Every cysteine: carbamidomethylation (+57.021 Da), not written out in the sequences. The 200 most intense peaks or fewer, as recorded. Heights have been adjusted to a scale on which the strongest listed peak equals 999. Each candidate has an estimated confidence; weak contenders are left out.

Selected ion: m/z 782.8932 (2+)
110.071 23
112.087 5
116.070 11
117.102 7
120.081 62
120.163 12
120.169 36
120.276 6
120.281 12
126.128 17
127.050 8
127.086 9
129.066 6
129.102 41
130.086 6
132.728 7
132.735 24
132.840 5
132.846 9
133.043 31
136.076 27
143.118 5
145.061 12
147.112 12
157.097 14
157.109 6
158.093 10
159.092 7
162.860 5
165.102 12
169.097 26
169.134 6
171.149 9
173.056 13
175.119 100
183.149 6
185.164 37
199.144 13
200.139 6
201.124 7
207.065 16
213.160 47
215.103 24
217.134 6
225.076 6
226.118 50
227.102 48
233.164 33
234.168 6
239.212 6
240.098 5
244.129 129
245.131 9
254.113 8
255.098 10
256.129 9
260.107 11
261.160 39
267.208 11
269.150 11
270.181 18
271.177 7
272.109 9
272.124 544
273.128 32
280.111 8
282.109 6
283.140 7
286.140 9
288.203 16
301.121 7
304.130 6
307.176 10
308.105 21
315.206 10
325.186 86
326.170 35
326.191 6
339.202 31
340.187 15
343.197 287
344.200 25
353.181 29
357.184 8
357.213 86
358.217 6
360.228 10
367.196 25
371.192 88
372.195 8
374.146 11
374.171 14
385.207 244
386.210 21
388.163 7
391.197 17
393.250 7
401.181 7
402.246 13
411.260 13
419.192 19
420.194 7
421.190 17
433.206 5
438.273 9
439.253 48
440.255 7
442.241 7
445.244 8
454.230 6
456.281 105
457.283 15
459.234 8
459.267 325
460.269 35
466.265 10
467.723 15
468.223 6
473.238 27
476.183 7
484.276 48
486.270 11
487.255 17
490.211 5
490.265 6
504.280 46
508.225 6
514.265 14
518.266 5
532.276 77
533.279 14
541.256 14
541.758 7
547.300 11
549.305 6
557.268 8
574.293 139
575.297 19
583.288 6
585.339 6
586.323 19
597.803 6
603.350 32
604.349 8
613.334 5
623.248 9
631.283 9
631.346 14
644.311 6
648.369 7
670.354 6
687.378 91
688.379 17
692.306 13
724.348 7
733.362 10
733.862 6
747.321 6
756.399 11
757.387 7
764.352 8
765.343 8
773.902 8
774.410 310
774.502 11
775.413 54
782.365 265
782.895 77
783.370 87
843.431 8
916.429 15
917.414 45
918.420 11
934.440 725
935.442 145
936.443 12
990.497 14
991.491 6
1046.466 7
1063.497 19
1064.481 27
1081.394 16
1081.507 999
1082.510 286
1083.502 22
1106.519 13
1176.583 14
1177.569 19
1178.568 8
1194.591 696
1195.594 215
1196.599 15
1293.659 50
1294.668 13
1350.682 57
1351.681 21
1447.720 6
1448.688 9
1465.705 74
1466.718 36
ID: VN(+0.98)GVLFCSLDGNLR [99%]
Formula: C67H109N19O22S | Calculated mass: 1563.7715 Da | Share of listed intensity explained: 79% | Bonds covered: 13 of 13 | Order taken from the database: none
Peak annotations:
m/z 112.087: R-NH3 immonium
m/z 120.081: F immonium
m/z 129.102: internal GV-CO
m/z 133.043: C(cam) immonium
m/z 145.061: internal N(+0.98)G-CO
m/z 157.097: internal GV
m/z 157.109: y1-H2O
m/z 158.093: y1-NH3
m/z 173.056: internal N(+0.98)G
m/z 175.119: y1
m/z 185.164: internal VL-CO
m/z 201.124: internal SL
m/z 213.160: internal VL
m/z 215.103: b2
m/z 233.164: internal LF-CO
m/z 234.168: internal LF-CO isotope
m/z 244.129: a3
m/z 245.131: a3 isotope
m/z 254.113: b3-H2O
m/z 255.098: b3-NH3
m/z 261.160: internal LF
m/z 270.181: internal GVL
m/z 271.177: y2-NH3
m/z 272.124: b3
m/z 273.128: b3 isotope
m/z 280.111: internal FC-CO
m/z 286.140: internal LDG
m/z 288.203: y2
m/z 308.105: internal FC
m/z 343.197: a4
m/z 344.200: a4 isotope
m/z 353.181: b4-H2O
m/z 360.228: internal VLF
m/z 371.192: b4
m/z 372.195: b4 isotope
m/z 385.207: internal N(+0.98)GVL
m/z 386.210: internal N(+0.98)GVL isotope
m/z 402.246: y3
m/z 421.190: internal LFC
m/z 442.241: y4-NH3
m/z 456.281: a5
m/z 457.283: a5 isotope
m/z 459.267: y4
m/z 460.269: y4 isotope
m/z 466.265: b5-H2O
m/z 467.723: y8^2
m/z 468.223: y8^2 isotope
m/z 476.183: internal CSLD
m/z 484.276: b5
m/z 508.225: internal LFCS
m/z 541.256: y9^2
m/z 541.758: y9^2 isotope
m/z 557.268: y5-NH3
m/z 574.293: y5
m/z 575.297: y5 isotope
m/z 597.803: y10^2
m/z 603.350: a6
m/z 604.349: a6 isotope
m/z 613.334: b6-H2O
m/z 631.346: b6
m/z 670.354: y6-NH3
m/z 687.378: y6
m/z 688.379: y6 isotope
m/z 724.348: y13-H2O^2
m/z 733.362: y13^2
m/z 733.862: y13^2 isotope
m/z 756.399: y7-H2O
m/z 757.387: y7-NH3
m/z 774.410: y7
m/z 775.413: y7 isotope
m/z 782.895: prec^2
m/z 916.429: y8-H2O
m/z 917.414: y8-NH3
m/z 918.420: y8-NH3 isotope
m/z 934.440: y8
m/z 935.442: y8 isotope
m/z 936.443: y8 2nd isotope
m/z 1063.497: y9-H2O
m/z 1064.481: y9-NH3
m/z 1081.507: y9
m/z 1082.510: y9 isotope
m/z 1106.519: b10
m/z 1176.583: y10-H2O
m/z 1177.569: y10-NH3
m/z 1178.568: y10-NH3 isotope
m/z 1194.591: y10
m/z 1195.594: y10 isotope
m/z 1196.599: y10 2nd isotope
m/z 1293.659: y11
m/z 1294.668: y11 isotope
m/z 1350.682: y12
m/z 1351.681: y12 isotope
m/z 1448.688: y13-NH3
m/z 1465.705: y13
m/z 1466.718: y13 isotope

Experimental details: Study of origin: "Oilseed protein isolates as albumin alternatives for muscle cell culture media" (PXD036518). Recorded for this sample: organism: Brassica napus; material: rapeseed protein isolate; extract: alkaline extraction, acid precipitation, soluble at pH 7.2, ultrafiltration 3 kDa. Proteins were digested with trypsin. Setup: Orbitrap Exploris 480, HCD.